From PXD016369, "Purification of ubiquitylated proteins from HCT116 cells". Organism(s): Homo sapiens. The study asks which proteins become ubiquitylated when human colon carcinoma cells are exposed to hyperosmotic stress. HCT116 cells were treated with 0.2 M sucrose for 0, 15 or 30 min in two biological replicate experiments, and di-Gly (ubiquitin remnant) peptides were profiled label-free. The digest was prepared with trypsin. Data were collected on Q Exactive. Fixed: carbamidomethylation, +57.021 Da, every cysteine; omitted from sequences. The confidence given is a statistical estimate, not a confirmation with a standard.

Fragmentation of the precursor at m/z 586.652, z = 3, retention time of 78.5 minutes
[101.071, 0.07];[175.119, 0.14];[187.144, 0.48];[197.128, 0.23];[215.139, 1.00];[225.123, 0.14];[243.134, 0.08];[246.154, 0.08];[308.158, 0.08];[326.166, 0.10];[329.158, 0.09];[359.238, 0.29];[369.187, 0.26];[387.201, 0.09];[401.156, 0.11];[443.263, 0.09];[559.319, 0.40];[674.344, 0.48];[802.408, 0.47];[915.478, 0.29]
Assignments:
| m/z | ion |
|---|---|
| 175.119 | y1 +R |
| 246.154 | y2 +A |
| 359.238 | y3 +I |
| 559.319 | y5 +AE |
| 674.344 | y6 +D |
| 802.408 | y7 +Q |
| 915.478 | y8 +L |
| 243.134 | b2 +EL |
| 329.158 | y6-NH3^2 |
| 225.123 | b2-H2O |
| 326.166 | b3-H2O |
| 215.139 | a2 |
| 369.187 | GSK(gg)-H2O internal |
| 387.201 | GSK(gg) internal |
| 443.263 | SK(gg)L internal |
| 101.071 | imm Q |
Peptide matches: {"ELTIGSK(gg)LQDAEIAR": "very high, 99%"}
Modified residues: a diglycine remnant of ubiquitin on K7; Elemental formula: C74H128N22O27; Bond coverage: 8 of 14; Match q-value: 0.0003; Residues whose order the peaks leave open: E1-L2, T3-K7, A11-E12